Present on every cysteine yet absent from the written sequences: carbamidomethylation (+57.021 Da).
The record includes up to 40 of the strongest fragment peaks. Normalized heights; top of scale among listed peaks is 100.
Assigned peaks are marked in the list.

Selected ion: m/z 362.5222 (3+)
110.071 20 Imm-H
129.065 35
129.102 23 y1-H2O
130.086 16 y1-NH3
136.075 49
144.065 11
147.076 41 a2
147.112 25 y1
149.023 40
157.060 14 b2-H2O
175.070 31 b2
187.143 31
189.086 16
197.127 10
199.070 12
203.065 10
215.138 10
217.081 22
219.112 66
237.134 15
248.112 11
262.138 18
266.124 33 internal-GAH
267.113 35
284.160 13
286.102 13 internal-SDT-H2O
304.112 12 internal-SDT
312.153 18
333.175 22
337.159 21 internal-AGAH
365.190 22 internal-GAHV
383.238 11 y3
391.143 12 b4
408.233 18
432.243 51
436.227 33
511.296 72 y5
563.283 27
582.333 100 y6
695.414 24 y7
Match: SSDTLAGAHVK 99%
Calculated mass: 1084.5513 Da | Precursor error: -6.0 ppm | Organism: Homo sapiens | Neutral mass: 1084.545 Da | Order not shown by the fragments: D3-T4, G7-A8, H9-V10

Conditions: This one is from Homo sapiens. The protease here was trypsin. Fragment ions were generated by HCD.